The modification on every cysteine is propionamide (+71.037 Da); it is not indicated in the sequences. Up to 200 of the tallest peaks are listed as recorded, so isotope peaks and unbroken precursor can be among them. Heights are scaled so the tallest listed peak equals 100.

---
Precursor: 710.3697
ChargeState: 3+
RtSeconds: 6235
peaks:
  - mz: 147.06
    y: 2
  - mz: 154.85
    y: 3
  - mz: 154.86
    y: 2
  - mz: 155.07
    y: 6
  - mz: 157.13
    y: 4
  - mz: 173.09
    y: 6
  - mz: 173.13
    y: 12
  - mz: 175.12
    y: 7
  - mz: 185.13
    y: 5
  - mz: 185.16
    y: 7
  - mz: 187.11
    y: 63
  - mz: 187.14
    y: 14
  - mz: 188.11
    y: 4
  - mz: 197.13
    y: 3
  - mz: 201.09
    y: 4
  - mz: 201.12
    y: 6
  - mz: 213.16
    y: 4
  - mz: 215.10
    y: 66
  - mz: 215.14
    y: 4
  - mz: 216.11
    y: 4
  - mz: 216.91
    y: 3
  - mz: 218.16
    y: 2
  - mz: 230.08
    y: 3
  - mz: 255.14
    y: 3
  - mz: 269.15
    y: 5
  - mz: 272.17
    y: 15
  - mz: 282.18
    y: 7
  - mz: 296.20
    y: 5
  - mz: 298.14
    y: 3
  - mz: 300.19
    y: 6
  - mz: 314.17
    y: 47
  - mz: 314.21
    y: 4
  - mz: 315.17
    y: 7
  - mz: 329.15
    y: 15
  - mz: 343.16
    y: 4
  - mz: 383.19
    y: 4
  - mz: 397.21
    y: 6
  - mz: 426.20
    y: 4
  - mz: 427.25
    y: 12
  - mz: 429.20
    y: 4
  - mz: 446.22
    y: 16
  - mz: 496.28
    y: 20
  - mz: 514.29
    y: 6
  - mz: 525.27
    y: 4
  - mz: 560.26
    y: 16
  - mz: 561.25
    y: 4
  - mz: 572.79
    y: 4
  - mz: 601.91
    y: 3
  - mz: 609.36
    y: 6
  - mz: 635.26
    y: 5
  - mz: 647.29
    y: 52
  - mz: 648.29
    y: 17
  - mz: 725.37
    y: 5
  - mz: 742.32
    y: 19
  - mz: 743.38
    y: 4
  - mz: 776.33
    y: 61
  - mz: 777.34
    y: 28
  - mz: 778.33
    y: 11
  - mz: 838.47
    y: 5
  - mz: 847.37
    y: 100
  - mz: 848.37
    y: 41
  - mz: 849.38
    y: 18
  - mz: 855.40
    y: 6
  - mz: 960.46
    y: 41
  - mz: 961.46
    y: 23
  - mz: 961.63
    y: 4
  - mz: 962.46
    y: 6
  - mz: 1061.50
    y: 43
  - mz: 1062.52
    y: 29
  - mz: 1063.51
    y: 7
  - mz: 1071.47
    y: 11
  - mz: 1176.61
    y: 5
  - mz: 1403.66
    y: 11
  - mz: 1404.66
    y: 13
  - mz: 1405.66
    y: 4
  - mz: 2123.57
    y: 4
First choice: DVVLSIVNDLTIAESNCPR (99%)
Modifications: only the fixed ones
Monoisotopic mass: 2128.0834 Da
Share of listed intensity explained: 83%
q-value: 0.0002
Protein: Collagen alpha-3(VI) chain (COL6A3, P12111)
Protein positions: 2423-2441
Neutral mass: 2128.087 Da
Residues whose order the peaks leave open: D1-V2, I6-V7, N8-L10
Labelled peaks: 175.12 -> y1; 272.17 -> y2; 446.22 -> y3; 560.26 -> y4; 647.29 -> y5; 776.33 -> y6; 847.37 -> y7; 960.46 -> y8; 1061.50 -> y9; 1403.66 -> y12; 215.10 -> b2; 314.17 -> b3; 427.25 -> b4; 514.29 -> b5; 255.14 -> y2-NH3; 429.20 -> y3-NH3; 496.28 -> b5-H2O; 609.36 -> b6-H2O; 187.11 -> a2; 157.13 -> internal IA-CO; 173.09 -> internal AE-CO; 173.13 -> internal LS-CO; 185.13 -> internal IA; 185.16 -> internal VL-CO; 187.14 -> internal LT-CO; 197.13 -> internal LT-H2O; 201.09 -> internal AE; 201.12 -> internal LS; 213.16 -> internal VL; 215.14 -> internal LT; 230.08 -> internal ND; 282.18 -> internal VLS-H2O; 296.20 -> internal LSI-H2O; 300.19 -> internal VLS; 314.21 -> internal LSI; 329.15 -> internal VND; 343.16 -> internal NDL; 188.11 -> a2 13C; 216.11 -> b2 13C; 315.17 -> b3 13C; 648.29 -> y5 13C; 777.34 -> y6 13C; 848.37 -> y7 13C; 849.38 -> y7 13C2; 961.46 -> y8 13C; 1404.66 -> y12 13C; 1405.66 -> y12 13C2

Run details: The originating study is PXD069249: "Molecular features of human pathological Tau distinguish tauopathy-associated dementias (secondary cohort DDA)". The sample originates from Homo sapiens. The digestion used trypsin. Setup: Q Exactive HF, HCD.